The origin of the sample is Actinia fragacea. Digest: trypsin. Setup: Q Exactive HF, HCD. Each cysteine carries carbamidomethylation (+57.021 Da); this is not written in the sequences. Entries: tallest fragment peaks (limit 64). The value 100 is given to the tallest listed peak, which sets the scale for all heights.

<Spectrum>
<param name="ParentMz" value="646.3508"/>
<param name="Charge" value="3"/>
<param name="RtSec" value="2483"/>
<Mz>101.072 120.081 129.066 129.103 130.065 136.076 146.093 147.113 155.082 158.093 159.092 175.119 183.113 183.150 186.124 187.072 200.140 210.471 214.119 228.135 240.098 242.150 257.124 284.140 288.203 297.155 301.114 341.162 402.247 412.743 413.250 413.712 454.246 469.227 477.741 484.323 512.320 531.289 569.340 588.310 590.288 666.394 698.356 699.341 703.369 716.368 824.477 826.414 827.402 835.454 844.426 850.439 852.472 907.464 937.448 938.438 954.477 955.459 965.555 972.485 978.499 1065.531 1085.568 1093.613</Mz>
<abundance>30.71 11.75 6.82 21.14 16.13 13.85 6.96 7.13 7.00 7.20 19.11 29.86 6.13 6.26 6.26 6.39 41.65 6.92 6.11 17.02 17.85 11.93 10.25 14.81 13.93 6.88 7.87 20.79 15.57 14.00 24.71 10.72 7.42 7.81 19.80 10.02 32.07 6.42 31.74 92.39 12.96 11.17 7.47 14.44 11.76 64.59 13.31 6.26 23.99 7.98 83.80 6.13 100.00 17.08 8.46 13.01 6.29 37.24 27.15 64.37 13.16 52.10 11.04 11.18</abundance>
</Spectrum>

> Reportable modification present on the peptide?
No modifications to list.

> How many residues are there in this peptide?
17 residues long.

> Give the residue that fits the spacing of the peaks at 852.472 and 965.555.
The gap comes to 113.083. The residue that fits is leucine or isoleucine (L/I), residue mass 113.084.

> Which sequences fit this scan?
KANVVGPWIQQQGENLR
Probability: 0.99

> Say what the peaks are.
- y1 +R, 175.12
- y2 +L, 288.20
- y3 +N, 402.25
- y4 +E, 531.29
- y5 +G, 588.31
- y6 +Q, 716.37
- y7 +Q, 844.43
- y8 +Q, 972.49
- y9 +I, 1085.57
- b2 +KA, 200.14
- b4 +NV, 413.25
- b5 +V, 512.32
- b6 +G, 569.34
- b7 +P, 666.39
- b8 +W, 852.47
- b9 +I, 965.56
- b10 +Q, 1093.61
- y1-NH3, 158.09
- y6-H2O, 698.36
- y6-NH3, 699.34
- y7-H2O, 826.41
- y7-NH3, 827.40
- y7-H2O^2, 413.71
- y8-H2O, 954.48
- y8-NH3, 955.46
- y8-H2O^2, 477.74
- b2-NH3, 183.11
- b3-NH3, 297.16
- b8-NH3, 835.45
- a5, 484.32
- a8, 824.48
- GP internal, 155.08
- NV-CO internal, 186.12
- GE internal, 187.07
- NV internal, 214.12
- IQ internal, 242.15
- QQ internal, 257.12
- PW internal, 284.14
- GEN internal, 301.11
- GPW internal, 341.16
- GPWI internal, 454.25
- immonium Q, 101.07
- immonium W, 159.09
Likely interfering peptide: NISAGFLGQETR, charge 2, m/z 646.83; its peaks: b2 228.14, y5 590.29, y6 703.37, y7 850.44, y8 907.46, y9 978.50, y10 1065.53